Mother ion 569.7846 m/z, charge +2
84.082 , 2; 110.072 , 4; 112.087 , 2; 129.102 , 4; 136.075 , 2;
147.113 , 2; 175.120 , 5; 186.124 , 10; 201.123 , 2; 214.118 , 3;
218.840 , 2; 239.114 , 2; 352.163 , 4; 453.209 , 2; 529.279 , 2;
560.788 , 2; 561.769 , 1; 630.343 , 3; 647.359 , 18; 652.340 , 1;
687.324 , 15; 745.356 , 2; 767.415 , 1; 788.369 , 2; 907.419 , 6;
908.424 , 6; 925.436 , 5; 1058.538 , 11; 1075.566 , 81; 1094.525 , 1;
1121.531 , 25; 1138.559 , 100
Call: NVYDTGRTGR
Confidence in the match: 90%
Elemental formula: C46H75N17O17
Mass error: +1.7 ppm
Backbone bonds with an ion: 4 of 9
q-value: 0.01
From protein: Dystrophin (DMD, P11532)
Residues: 3184-3193
Explained peaks:
112.087	Imm-R-NH3
136.075	Imm-Y
175.120	y1
186.124	a2
214.118	b2
529.279	y5-NH3
560.788	p-H2O++
630.343	y6-NH3
647.359	y6
745.356	y7-NH3
788.369	b7-H2O
907.419	b8
908.424	y8-NH3
925.436	y8
1138.559	p

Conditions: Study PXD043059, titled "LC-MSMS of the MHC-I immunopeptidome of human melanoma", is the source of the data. Biological source: Homo sapiens. A protease was not used on the sample before the peptides were measured. Instrument = orbitrap.